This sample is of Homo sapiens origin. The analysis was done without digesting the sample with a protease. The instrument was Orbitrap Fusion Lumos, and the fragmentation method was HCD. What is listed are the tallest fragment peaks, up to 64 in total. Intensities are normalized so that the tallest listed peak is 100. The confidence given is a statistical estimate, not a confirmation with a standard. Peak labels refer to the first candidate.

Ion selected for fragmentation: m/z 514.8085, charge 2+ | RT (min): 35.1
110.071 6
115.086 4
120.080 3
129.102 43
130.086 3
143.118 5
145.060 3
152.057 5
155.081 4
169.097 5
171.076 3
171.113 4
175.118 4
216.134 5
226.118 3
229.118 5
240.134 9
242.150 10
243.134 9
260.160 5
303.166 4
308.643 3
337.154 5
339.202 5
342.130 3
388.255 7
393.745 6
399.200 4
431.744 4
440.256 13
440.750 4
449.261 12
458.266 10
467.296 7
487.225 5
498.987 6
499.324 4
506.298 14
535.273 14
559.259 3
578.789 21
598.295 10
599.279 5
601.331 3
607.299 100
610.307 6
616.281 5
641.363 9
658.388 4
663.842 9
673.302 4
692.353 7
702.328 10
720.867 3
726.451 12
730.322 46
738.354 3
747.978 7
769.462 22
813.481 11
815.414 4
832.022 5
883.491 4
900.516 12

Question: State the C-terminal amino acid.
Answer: L/I = leucine or isoleucine.

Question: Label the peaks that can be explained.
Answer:
ion	m/z
b2+	216.134
y2-H2O+	242.150
y2-NH3+	243.134
y2+	260.160
b3+	303.166
internal PLQ	339.202
y3+	388.255
b8-H2O++	440.256
b8-NH3++	440.750
b8++	449.261
internal PLQK	467.296
p-NH3++	506.298
b6+	641.363
y6+	726.451
b7+	769.462
y7+	813.481
y8-NH3+	883.491
y8+	900.516

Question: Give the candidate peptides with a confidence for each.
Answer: KSSPLQKQL
Chance of being right: 99%

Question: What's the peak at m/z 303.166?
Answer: You are looking at b3+ at m/z 303.166, which corresponds to the first 3 residues (KSS), charge 1+.